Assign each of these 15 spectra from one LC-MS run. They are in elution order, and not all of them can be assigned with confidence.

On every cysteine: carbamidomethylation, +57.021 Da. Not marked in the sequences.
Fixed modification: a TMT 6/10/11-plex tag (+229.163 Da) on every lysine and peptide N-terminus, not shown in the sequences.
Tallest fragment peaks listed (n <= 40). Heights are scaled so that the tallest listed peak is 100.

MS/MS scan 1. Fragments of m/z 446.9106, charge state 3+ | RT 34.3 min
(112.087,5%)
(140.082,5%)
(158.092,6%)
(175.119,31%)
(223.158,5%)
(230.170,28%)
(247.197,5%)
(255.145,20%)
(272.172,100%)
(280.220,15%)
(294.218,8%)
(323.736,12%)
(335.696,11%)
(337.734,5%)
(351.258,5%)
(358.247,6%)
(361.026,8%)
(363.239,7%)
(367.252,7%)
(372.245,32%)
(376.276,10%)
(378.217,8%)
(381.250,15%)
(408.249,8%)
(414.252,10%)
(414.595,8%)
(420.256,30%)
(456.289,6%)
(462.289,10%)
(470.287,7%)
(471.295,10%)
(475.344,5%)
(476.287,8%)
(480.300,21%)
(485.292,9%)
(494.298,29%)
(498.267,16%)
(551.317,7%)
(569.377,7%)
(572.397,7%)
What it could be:
#1 KSS(ph)PEPR - 95%
Mods: phosphorylation on S3 | Formula: C49[13C]8H98N13[15N]2O19P | Bond coverage: 5 of 6 | From protein: Tight junction protein 2 (Tjp2, Q9Z0U1) | Location: 946-952
Fragment ions:
Imm-R-NH3	112.09
y1-NH3	158.09
y1	175.12
intact tag	230.17
y2-NH3	255.15
y2	272.17
b1 2+	294.22
b2 2+	337.73
b3-H3PO4 2+	372.25
p-H3PO4 3+	414.25
b5-H3PO4 2+	485.29
y4	498.27

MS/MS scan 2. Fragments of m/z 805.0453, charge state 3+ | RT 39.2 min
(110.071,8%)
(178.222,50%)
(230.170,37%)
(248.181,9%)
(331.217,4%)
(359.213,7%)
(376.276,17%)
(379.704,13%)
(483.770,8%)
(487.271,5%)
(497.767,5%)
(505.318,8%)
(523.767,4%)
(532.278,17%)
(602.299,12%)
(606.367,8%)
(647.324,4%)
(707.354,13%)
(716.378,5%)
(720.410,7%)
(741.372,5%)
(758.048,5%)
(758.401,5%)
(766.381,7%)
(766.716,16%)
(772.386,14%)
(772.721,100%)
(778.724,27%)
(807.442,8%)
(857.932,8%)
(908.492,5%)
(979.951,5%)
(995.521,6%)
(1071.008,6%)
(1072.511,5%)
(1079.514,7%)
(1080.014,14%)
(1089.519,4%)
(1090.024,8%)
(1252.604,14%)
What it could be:
#1 EQDRVHS(ph)PCSTSNTEK - 99%
Mods: phosphorylation on S7 | Formula: C89[13C]8H160N27[15N]2O38PS | Bond coverage: 13 of 15 | From protein: RNA-binding region-containing protein 3 (Rnpc3, Q3UZ01) | Location: 102-117
Fragment ions:
Imm-H	110.07
intact tag	230.17
a1	331.22
b1	359.21
y1	376.28
b4 2+	379.70
b2	487.27
b6 2+	497.77
y2	505.32
b7-H3PO4 2+	532.28
b3	602.30
y3	606.37
y4	720.41
b4-NH3	741.37
b4	758.40
p-H3PO4 3+	772.39
y5	807.44
y6	908.49
y7	995.52
y9	1252.60

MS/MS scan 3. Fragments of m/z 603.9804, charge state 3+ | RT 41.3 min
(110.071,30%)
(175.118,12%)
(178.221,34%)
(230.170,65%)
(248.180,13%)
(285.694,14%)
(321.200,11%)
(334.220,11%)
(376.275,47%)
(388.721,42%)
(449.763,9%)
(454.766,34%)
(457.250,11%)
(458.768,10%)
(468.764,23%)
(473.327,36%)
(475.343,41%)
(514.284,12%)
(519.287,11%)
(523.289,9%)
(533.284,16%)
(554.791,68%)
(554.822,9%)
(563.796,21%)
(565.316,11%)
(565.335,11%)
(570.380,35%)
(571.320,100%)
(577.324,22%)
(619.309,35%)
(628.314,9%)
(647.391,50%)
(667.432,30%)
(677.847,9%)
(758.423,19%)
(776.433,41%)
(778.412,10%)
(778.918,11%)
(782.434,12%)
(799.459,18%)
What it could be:
#1 RS(ph)VSASHEGDVK - 55%
#2 RSVS(ph)ASHEGDVK - 40%
From protein: Delta(14)-sterol reductase LBR (Lbr, Q3U9G9) | Location: 100-111
Fragment ions (top candidate):
Imm-H	110.07
intact tag	230.17
b4-H3PO4 2+	321.20
y1	376.28
y5 2+	388.72
y6 2+	457.25
b7-H3PO4 2+	468.76
y2	475.34
b8-H3PO4 2+	533.28
p-H3PO4 3+	571.32
b10-H3PO4 2+	619.31
y4	647.39
y5-H2O	758.42
y5	776.43
b6-H3PO4	799.46

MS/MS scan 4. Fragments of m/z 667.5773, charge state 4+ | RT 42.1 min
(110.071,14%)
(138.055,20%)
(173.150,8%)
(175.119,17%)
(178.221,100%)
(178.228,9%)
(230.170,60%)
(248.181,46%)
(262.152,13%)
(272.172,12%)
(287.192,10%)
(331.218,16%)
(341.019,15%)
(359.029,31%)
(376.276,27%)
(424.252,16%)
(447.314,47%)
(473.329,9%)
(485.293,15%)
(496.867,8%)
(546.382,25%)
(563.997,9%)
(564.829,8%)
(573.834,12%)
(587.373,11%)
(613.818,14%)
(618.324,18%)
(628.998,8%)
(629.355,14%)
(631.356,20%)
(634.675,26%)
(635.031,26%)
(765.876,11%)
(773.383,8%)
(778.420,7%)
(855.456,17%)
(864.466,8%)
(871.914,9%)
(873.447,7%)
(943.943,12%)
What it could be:
#1 TPGCQSPGPGHRS(ph)PDSGHVAK - 75%
#2 TPGCQS(ph)PGPGHRSPDSGHVAK - 20%
From protein: Axin-1 (Axin1, O35625) | Location: 480-500
Fragment ions (top candidate):
Imm-H	110.07
intact tag	230.17
b1	331.22
y1	376.28
y2	447.31
b3	485.29
y3	546.38
b13-H3PO4 2+	765.88
b5	773.38
y13-H3PO4 2+	778.42
y15-H3PO4 2+	855.46
b15-H3PO4 2+	871.91
b17-H3PO4 2+	943.94

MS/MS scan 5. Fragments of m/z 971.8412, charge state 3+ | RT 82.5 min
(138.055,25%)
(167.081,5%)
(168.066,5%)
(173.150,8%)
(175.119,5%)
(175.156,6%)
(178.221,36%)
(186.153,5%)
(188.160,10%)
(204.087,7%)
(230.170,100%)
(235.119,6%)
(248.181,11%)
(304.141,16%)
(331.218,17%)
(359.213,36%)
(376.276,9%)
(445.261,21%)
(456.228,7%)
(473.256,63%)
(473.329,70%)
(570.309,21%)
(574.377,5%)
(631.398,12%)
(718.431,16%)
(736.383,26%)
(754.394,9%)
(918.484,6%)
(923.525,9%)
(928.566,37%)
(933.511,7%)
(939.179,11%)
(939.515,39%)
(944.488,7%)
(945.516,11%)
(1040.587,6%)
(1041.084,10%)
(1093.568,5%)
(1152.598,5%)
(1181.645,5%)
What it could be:
#1 ENPPS(ph)PHSNSSGKQPLSGTPK - 80%
#2 ENPPSPHS(ph)NSSGKQPLSGTPK - 10%
From protein: Swi5-dependent recombination DNA repair protein 1 homolog (Sfr1, Q8BP27) | Location: 111-131
Fragment ions (top candidate):
intact tag	230.17
PH internal	235.12
a1	331.22
b1	359.21
y1	376.28
a2	445.26
b2-NH3	456.23
b2	473.26
y2	473.33
b3	570.31
y3	574.38
y4	631.40
y5	718.43
b5-H3PO4	736.38
y14 2+	923.53
y7	928.57
p-H3PO4 3+	939.18
b14-H3PO4 2+	944.49
y16 2+	1040.59
y16 2+ isotope	1041.08

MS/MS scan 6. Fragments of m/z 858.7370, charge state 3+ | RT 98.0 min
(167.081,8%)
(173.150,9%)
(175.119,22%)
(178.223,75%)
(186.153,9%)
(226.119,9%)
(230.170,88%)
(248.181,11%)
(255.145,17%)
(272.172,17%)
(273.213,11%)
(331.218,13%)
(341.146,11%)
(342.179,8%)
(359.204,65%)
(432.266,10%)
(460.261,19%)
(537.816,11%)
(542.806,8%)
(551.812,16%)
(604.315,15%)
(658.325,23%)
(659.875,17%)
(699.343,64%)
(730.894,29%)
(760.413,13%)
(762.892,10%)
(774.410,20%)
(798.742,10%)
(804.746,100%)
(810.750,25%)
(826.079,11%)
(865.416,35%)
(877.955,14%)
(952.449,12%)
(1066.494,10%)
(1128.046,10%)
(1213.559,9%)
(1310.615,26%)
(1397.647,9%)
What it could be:
#1 TEM(ox)DKSPFNSPS(ph)PQDSPR - 98%
Mods: oxidation on M3 and phosphorylation on S12 | Formula: C100[13C]8H171N26[15N]2O40PS | Bond coverage: 7 of 17 | From protein: Nuclear factor 1 C-type (Nfic, P70255) | Location: 328-345
Fragment ions:
y1	175.12
PQ internal	226.12
intact tag	230.17
y2-NH3	255.15
y2	272.17
b1	331.22
PQD internal	341.15
y3-NH3	342.18
y3	359.20
a2	432.27
b2	460.26
b4-CH4SO	658.33
y6	699.34
b9 2+	762.89
p-H3PO4 3+	826.08
y8-H3PO4	865.42
y14-H3PO4 2+	877.96
y9-H3PO4	952.45
y10-H3PO4	1066.49
y11-H3PO4	1213.56
y12-H3PO4	1310.62
y13-H3PO4	1397.65

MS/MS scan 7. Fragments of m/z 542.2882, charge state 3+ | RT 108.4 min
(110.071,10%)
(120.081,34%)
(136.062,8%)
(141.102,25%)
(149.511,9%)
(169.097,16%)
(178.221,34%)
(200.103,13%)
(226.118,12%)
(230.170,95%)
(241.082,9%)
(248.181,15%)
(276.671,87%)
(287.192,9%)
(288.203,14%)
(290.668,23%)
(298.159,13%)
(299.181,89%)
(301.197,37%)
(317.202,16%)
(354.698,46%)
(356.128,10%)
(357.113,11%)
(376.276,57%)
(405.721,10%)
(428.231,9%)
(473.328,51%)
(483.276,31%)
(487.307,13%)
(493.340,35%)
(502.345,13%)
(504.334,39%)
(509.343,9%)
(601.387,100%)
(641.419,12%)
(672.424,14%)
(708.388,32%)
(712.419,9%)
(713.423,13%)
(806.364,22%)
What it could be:
#1 SPS(ph)PQFAPQK - 98%
Mods: phosphorylation on S3 | Formula: C65[13C]8H116N15[15N]2O22P | Bond coverage: 6 of 9 | From protein: Protein Shroom2 (Shroom2, A2ALU4) | Location: 1041-1050
Fragment ions:
Imm-F	120.08
intact tag	230.17
y3 2+	301.20
b1	317.20
y1	376.28
b3-H3PO4	483.28
y2-NH3	487.31
y2	504.33
y3	601.39
y4	672.42
b5-H3PO4	708.39
b5	806.36

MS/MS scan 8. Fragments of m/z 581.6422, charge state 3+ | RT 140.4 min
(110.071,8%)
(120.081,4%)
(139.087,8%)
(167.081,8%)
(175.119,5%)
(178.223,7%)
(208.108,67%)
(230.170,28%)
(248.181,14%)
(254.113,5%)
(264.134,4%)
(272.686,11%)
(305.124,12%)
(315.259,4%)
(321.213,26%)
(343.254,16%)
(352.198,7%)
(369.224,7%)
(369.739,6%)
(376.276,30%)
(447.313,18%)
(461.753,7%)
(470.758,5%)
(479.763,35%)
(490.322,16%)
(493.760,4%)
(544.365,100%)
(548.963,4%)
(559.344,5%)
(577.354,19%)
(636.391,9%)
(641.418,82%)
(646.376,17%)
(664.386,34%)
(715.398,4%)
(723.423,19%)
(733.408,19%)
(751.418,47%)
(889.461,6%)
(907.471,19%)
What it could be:
#1 LFSSSSS(ph)PPPAK - 90%
#2 LFSSSS(ph)SPPPAK - 5%
Mods: phosphorylation on S7 | Formula: C70[13C]8H126N15[15N]2O25P | Bond coverage: 10 of 11 | From protein: C-Jun-amino-terminal kinase-interacting protein 3 (Mapk8ip3, Q9ESN9) | Location: 580-591
Fragment ions (top candidate):
Imm-F	120.08
intact tag	230.17
y3 2+	272.69
a1	315.26
y4 2+	321.21
b1	343.25
y5 2+	369.74
y1	376.28
y2	447.31
b2	490.32
y3	544.37
b3-H2O	559.34
b3	577.35
a4	636.39
y4	641.42
b4-H2O	646.38
b4	664.39
a5	723.42
b5-H2O	733.41
b5	751.42
b7-H3PO4	907.47

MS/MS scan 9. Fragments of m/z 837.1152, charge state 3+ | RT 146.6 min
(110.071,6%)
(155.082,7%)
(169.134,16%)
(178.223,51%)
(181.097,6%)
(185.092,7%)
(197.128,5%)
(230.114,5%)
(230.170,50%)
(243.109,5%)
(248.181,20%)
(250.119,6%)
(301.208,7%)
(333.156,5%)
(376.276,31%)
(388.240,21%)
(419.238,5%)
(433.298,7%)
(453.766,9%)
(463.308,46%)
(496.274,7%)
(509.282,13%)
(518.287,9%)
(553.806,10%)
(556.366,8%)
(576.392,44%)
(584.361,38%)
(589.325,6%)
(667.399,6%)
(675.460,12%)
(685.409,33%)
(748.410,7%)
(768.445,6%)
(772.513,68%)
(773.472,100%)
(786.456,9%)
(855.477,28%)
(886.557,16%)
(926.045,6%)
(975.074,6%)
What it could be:
#1 ASPVTTS(ph)PTAATTQNPVLSK - 95%
Mods: phosphorylation on S7 | Formula: C100[13C]8H184N25[15N]2O38P | Bond coverage: 11 of 19 | From protein: Ligand-dependent corepressor (Lcor, Q6ZPI3) | Location: 36-55
Fragment ions:
PV-CO internal	169.13
SP internal	185.09
PV internal	197.13
TQ internal	230.11
intact tag	230.17
QN internal	243.11
b1	301.21
y1	376.28
b2	388.24
y2	463.31
a4	556.37
y3	576.39
b4	584.36
b5-H2O	667.40
y4	675.46
b5	685.41
b6-H2O	768.45
y5	772.51
b6	786.46
b7-H3PO4	855.48
y6	886.56

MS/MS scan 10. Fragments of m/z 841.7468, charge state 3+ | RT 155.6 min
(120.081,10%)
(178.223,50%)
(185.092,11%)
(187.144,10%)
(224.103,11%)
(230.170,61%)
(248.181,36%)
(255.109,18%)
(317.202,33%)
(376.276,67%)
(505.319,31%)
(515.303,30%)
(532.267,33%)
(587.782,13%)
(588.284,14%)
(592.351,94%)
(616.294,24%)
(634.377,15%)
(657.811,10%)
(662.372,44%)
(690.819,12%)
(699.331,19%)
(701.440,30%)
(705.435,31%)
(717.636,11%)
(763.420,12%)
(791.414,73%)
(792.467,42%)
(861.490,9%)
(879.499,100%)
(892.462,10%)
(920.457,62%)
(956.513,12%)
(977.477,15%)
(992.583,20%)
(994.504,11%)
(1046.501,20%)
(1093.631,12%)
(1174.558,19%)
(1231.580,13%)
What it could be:
#1 SPTFEEGS(ph)QGTTISSLSEK - 99%
Mods: phosphorylation on S8 | Formula: C99[13C]8H174N23[15N]2O42P | Bond coverage: 14 of 18 | From protein: Serine-protein kinase ATM (Atm, Q62388) | Location: 1980-1998
Fragment ions:
Imm-F	120.08
intact tag	230.17
b1	317.20
y1	376.28
y2	505.32
b3	515.30
y3	592.35
a4	634.38
b4	662.37
y4	705.44
a5	763.42
b5	791.41
y5	792.47
y6-H2O	861.49
y6	879.50
a6	892.46
b6	920.46
b7	977.48
y7	992.58
b8-H3PO4	1046.50
y8	1093.63
b9-H3PO4	1174.56
b10-H3PO4	1231.58

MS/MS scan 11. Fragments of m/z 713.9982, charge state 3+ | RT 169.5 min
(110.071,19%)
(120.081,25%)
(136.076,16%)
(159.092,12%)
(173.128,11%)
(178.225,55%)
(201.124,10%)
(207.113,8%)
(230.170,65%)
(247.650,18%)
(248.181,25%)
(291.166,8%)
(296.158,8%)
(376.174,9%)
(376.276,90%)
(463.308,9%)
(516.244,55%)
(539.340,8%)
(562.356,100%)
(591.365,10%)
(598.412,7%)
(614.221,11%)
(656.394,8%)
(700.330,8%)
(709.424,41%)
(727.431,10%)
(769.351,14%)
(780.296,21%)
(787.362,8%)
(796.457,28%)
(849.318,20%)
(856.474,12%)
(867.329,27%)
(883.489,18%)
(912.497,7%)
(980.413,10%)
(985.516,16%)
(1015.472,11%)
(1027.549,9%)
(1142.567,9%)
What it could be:
#1 GCS(ph)PSSLDGSSSFWK - 99%
Mods: phosphorylation on S3 | Formula: C84[13C]8H141N20[15N]2O32PS | Bond coverage: 8 of 14 | From protein: Protein TASOR 2 (Tasor2, Q5DTT3) | Location: 2010-2024
Fragment ions:
Imm-F	120.08
Imm-W	159.09
SL-CO internal	173.13
SL internal	201.12
intact tag	230.17
y1	376.28
b3-H3PO4	516.24
y2	562.36
b3	614.22
b5-H3PO4	700.33
y3	709.42
b5-H2O	780.30
b6-H3PO4	787.36
y4	796.46
b6-H2O	867.33
y5	883.49
b7-H2O	980.41
b8-H3PO4	1015.47
y7	1027.55
y8	1142.57

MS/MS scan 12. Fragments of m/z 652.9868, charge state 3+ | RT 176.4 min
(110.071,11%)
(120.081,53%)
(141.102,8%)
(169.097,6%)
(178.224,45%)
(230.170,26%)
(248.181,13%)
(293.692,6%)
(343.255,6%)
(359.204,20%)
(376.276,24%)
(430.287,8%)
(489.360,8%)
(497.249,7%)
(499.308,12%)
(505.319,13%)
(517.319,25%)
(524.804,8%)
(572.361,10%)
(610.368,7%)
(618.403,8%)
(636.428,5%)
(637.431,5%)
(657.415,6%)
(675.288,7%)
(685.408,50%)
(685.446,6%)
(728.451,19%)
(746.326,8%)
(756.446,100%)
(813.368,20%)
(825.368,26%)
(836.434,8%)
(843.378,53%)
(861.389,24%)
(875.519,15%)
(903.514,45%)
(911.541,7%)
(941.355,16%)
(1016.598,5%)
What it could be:
#1 LSSPAAFLPACSS(ph)PSR - 80%
#2 LSSPAAFLPACS(ph)SPSR - 15%
From protein: C2 domain-containing protein 5 (C2cd5, Q7TPS5) | Location: 248-263
Fragment ions (top candidate):
Imm-F	120.08
PA-CO internal	141.10
PA internal	169.10
intact tag	230.17
b1	343.26
y3	359.20
b2	430.29
b3-H2O	499.31
b3	517.32
a5	657.42
y6-H3PO4	675.29
b5	685.41
a6	728.45
y7-H3PO4	746.33
b6	756.45
y8-H3PO4	843.38
a7	875.52
b7	903.51
y8	941.36
b8	1016.60

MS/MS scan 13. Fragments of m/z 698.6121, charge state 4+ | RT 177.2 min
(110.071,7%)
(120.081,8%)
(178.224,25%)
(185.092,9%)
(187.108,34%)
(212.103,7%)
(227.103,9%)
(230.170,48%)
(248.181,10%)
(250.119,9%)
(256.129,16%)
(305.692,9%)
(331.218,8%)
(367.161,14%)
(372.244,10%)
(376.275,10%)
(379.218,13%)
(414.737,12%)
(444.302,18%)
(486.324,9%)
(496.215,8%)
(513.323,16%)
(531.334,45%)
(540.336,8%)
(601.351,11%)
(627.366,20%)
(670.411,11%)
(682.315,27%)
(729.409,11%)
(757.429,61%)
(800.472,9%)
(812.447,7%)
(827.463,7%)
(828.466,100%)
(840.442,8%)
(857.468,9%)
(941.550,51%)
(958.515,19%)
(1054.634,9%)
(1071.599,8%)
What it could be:
#1 TISPEALLTQQDKQPGGSQS(ph)PA - 85%
#2 TISPEALLTQQDKQPGGS(ph)QSPA - 5%
Mods: phosphorylation on S20 | Formula: C111[13C]8H198N29[15N]2O43P | Bond coverage: 8 of 21 | From protein: Mitotic checkpoint serine/threonine-protein kinase BUB1 beta (Bub1b, Q9Z1S0) | Location: 1031-1052
Fragment ions (top candidate):
SP internal	185.09
y2	187.11
PGG internal	212.10
PE internal	227.10
intact tag	230.17
y3-H3PO4	256.13
b1	331.22
b2	444.30
KQ internal	486.32
b3-H2O	513.32
b3	531.33
QDK internal	601.35
y8-H3PO4	682.32
QQDK internal	729.41
b5	757.43
a6	800.47
b6	828.47
b7	941.55
b8	1054.63

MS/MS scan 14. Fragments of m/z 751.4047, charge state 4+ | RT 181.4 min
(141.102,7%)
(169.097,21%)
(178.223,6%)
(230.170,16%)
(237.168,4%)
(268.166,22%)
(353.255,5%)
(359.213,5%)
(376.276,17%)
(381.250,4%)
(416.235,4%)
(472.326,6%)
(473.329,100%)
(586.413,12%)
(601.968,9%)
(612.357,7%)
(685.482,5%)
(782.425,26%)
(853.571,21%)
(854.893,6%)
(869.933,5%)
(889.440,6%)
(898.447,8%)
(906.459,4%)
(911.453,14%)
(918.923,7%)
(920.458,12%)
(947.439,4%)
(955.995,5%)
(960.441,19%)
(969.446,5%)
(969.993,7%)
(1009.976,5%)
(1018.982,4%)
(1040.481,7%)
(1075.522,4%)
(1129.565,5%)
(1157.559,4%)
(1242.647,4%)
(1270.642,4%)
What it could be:
#1 EGPVTS(ph)PPFRDSEQTVIPAVIPK - 80%
#2 EGPVT(ph)SPPFRDSEQTVIPAVIPK - 10%
#3 EGPVTSPPFRDS(ph)EQTVIPAVIPK - 5%
From protein: Serine/threonine-protein kinase WNK1 (Wnk1, P83741) | Location: 1968-1990
Fragment ions (top candidate):
PA-CO internal	141.10
PA internal	169.10
intact tag	230.17
y2 2+	237.17
PAV internal	268.17
b1	359.21
y1	376.28
VIPA internal	381.25
b2	416.24
y2	473.33
y3	586.41
b4	612.36
y4	685.48
b6-H3PO4	782.43
y6	853.57
b13 2+	854.89
b14-H3PO4 2+	869.93
b14 2+	918.92
b15-H3PO4 2+	920.46
b15-H2O 2+	960.44
b15 2+	969.45
b16-H3PO4 2+	969.99
b16-H2O 2+	1009.98
b16 2+	1018.98
b17 2+	1075.52

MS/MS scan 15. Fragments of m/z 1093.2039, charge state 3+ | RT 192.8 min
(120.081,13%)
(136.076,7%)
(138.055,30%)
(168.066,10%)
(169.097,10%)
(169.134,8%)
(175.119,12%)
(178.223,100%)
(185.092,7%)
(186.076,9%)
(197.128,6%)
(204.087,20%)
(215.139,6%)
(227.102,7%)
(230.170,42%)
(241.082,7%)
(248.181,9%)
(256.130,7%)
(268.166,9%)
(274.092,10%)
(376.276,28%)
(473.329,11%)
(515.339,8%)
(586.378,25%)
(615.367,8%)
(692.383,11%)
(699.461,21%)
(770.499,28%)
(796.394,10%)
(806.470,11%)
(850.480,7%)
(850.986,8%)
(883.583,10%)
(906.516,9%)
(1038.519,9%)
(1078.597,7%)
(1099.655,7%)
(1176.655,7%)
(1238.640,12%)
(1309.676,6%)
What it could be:
#1 TALALAITDS(ph)ELSDEEASILESGGFSVSR - 55%
#2 TALALAITDSELS(ph)DEEASILESGGFSVSR - 30%
From protein: Reticulophagy regulator 2 (Retreg2, Q6NS82) | Location: 294-322
Fragment ions (top candidate):
Imm-F	120.08
y1	175.12
intact tag	230.17
b3	515.34
b4	586.38
b5	699.46
b6	770.50
y8	796.39
b7	883.58
y10	1038.52
b9	1099.66
y12	1238.64
y13	1309.68

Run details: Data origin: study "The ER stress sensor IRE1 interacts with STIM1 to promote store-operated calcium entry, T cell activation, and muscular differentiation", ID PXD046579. The specimen is from Mus musculus. Phosphoproteomic comparison of IRE1 knockout mouse embryonic fibroblasts with knockout cells re-expressing HA-tagged IRE1, grown in 25 mM glucose medium. Biological replicates of both genotypes were TMT-labelled, pooled and analysed in a single multiplexed run after phosphopeptide enrichment. Digested with trypsin. These are HCD spectra acquired on Orbitrap Fusion Lumos.